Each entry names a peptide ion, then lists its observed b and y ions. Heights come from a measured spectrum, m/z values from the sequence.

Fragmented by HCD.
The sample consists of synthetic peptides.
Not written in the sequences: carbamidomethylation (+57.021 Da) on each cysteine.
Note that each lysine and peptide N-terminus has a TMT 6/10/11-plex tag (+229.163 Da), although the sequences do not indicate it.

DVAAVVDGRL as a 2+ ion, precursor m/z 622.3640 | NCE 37
[132.102, 2.0] y1
[288.203, 2.0] y2
[345.224, 100.0] y3
[444.266, 18.0] b2
[460.251, 3.0] y4
[515.303, 23.0] b3
[556.817, 12.0] b9++
[559.320, 4.0] y5
[586.340, 46.0] b4
[658.388, 4.0] y6
[685.408, 38.0] b5
[729.425, 5.0] y7
[784.477, 11.0] b6
[800.462, 9.0] y8
[899.504, 47.0] b7
[956.525, 2.0] b8

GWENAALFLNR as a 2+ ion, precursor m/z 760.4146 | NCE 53
[175.119, 66.0] y1
[287.192, 69.0] b1
[289.162, 11.0] y2
[402.246, 8.0] y3
[473.271, 35.0] b2
[549.314, 4.0] y4
[602.314, 58.0] b3
[662.398, 2.0] y5
[716.357, 100.0] b4
[733.436, 2.0] y6
[787.394, 51.0] b5
[858.431, 24.0] b6
[918.516, 2.0] y8
[971.515, 2.0] b7

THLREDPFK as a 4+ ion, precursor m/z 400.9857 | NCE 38
[234.642, 7.0] b2++
[246.492, 4.0] b4+++
[289.506, 9.0] b5+++
[291.184, 1.0] b3++
[327.849, 100.0] b6+++
[331.218, 6.0] b1
[369.235, 8.0] b4++
[376.276, 69.0] y1
[433.756, 6.0] b5++
[468.277, 8.0] b2
[491.269, 42.0] b6++
[523.344, 9.0] y2
[539.796, 7.0] b7++
[581.361, 1.0] b3
[620.397, 5.0] y3

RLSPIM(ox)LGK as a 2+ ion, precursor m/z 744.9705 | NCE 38
[376.276, 61.0] y1
[386.271, 100.0] b1
[433.297, 75.0] y2
[472.283, 6.0] b6++
[499.355, 19.0] b2
[546.381, 51.0] y3
[586.387, 30.0] b3
[683.440, 24.0] b4
[693.417, 6.0] y4
[796.524, 14.0] b5
[903.553, 9.0] y6
[1056.644, 6.0] b7
[1103.670, 6.0] y8

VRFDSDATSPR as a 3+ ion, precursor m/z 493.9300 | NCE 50
[175.119, 100.0] y1
[243.174, 25.0] b2++
[272.172, 31.0] y2
[316.708, 3.0] b3++
[329.239, 33.0] b1
[359.204, 15.0] y3
[374.221, 47.0] b4++
[417.737, 9.0] b5++
[460.251, 21.0] y4
[475.251, 89.0] b6++
[485.340, 3.0] b2
[510.769, 7.0] b7++
[531.289, 38.0] y5
[646.315, 4.0] y6
[733.348, 8.0] y7
[747.435, 4.0] b4
[949.494, 7.0] b6

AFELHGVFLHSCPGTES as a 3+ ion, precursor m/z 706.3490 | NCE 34
[106.050, 14.0] y1
[235.092, 7.0] y2
[301.207, 8.0] b1
[336.140, 6.0] y3
[393.162, 2.0] y4
[414.234, 59.0] b5++
[442.745, 100.0] b6++
[448.276, 9.0] b2
[490.214, 53.0] y5
[492.279, 56.0] b7++
[565.813, 57.0] b8++
[577.318, 56.0] b3
[617.282, 1.0] y11++
[650.245, 4.0] y6
[690.402, 53.0] b4
[690.885, 20.0] b10++
[734.401, 17.0] b11++
[814.416, 20.0] b12++
[827.461, 6.0] b5
[874.336, 2.0] y8
[884.483, 4.0] b6
[891.453, 8.0] b14++
[941.977, 2.0] b15++
[983.551, 7.0] b7
[1130.620, 7.0] b8
[1134.488, 2.0] y10
[1243.704, 9.0] b9
[1290.578, 4.0] y12

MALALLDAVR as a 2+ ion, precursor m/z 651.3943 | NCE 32
[175.119, 40.0] y1
[274.187, 3.0] y2
[345.224, 100.0] y3
[361.211, 27.0] b1
[432.248, 25.0] b2
[460.251, 6.0] y4
[545.332, 22.0] b3
[573.336, 4.0] y5
[616.369, 34.0] b4
[686.420, 8.0] y6
[729.453, 36.0] b5
[757.457, 17.0] y7
[842.537, 15.0] b6
[870.541, 19.0] y8
[941.578, 33.0] y9
[957.564, 83.0] b7
[1028.601, 24.0] b8
[1127.670, 13.0] b9

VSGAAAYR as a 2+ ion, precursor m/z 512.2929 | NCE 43
[175.119, 100.0] y1
[329.239, 21.0] b1
[338.182, 6.0] y2
[409.219, 4.0] y3
[416.271, 6.0] b2
[473.292, 16.0] b3
[480.257, 5.0] y4
[544.329, 56.0] b4
[608.315, 9.0] y6
[615.366, 73.0] b5
[686.403, 42.0] b6
[695.347, 34.0] y7

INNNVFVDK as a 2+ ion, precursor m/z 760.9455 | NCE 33
[343.254, 37.0] b1
[376.276, 100.0] y1
[457.297, 15.0] b2
[491.303, 23.0] y2
[571.340, 11.0] b3
[590.371, 16.0] y3
[685.383, 23.0] b4
[737.440, 33.0] y4
[784.451, 22.0] b5
[836.508, 7.0] y5
[931.520, 13.0] b6
[950.551, 5.0] y6
[1030.588, 7.0] b7
[1064.594, 4.0] y7
[1145.615, 20.0] b8
[1178.637, 13.0] y8

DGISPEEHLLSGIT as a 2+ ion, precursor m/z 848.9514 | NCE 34
[345.197, 3.0] b1
[402.219, 1.0] b2
[515.303, 6.0] b3
[547.769, 100.0] b8++
[602.335, 13.0] b4
[604.311, 40.0] b9++
[660.854, 14.0] b10++
[704.370, 6.0] b11++
[732.880, 12.0] b12++
[789.422, 3.0] b13++
[828.430, 10.0] b6
[957.473, 37.0] b7
[1094.532, 5.0] b8
[1095.568, 2.0] y10
[1207.616, 1.0] b9